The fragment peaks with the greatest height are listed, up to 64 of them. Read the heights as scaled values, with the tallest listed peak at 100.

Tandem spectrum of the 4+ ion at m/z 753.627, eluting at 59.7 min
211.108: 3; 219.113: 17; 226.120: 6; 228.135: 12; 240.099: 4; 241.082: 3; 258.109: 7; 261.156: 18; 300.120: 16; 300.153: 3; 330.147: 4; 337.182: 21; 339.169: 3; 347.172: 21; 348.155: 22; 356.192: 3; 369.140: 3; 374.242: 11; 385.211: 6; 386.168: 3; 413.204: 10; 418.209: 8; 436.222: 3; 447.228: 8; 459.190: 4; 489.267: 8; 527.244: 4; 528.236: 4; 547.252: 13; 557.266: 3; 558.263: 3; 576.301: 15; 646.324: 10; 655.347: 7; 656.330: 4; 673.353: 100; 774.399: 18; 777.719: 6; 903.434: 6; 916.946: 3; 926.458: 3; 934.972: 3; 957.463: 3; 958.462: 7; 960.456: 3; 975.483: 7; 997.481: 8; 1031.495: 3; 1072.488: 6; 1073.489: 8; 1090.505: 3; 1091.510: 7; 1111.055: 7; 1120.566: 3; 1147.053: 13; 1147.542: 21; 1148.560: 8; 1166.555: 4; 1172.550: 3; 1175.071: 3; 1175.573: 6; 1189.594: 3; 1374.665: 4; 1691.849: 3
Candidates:
1. AQFAEVQEQLNQVHSLVDSNTPSDLNK	very strong, 99%
Molecular formula: C128H203N37O47
Monoisotopic mass: 3010.4632 Da
Share of listed intensity explained: 76%
Species: Dictyostelium discoideum
Precursor neutral mass: 3010.479 Da
Stretches of unproven order: A1-F3, Q7-E8, L10-V17, S19-N20, N26-K27
Peaks accounted for:
m/z 261.156: y2
m/z 374.242: y3
m/z 489.267: y4
m/z 576.301: y5
m/z 673.353: y6
m/z 337.182: y6++
m/z 774.399: y7
m/z 975.483: y9
m/z 1090.505: y10
m/z 347.172: b3
m/z 418.209: b4
m/z 547.252: b5
m/z 646.324: b6
m/z 903.434: b8
m/z 1031.495: b9
m/z 655.347: y6-H2O
m/z 656.330: y6-NH3
m/z 957.463: y9-H2O
m/z 958.462: y9-NH3
m/z 1072.488: y10-H2O
m/z 1073.489: y10-NH3
m/z 1172.550: y11-NH3
m/z 1111.055: y20-NH3++
m/z 1175.071: y21-NH3++
m/z 330.147: b3-NH3
m/z 219.113: int(FA)
m/z 228.135: int(VQ)
m/z 240.099: int(QE-H2O)
m/z 258.109: int(QE)
m/z 300.120: int(PSD)
m/z 348.155: int(FAE)
m/z 356.192: int(QLN)
m/z 386.168: int(QEQ)
m/z 413.204: int(PSDL)
m/z 447.228: int(FAEV)
m/z 527.244: int(PSDLN)
m/z 1175.573: y21-NH3++ M+1

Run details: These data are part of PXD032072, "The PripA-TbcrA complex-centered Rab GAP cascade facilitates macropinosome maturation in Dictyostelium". The sample analysed here came from Dictyostelium discoideum. Cleaved with trypsin. Fragment spectra were generated by HCD and measured on Q Exactive.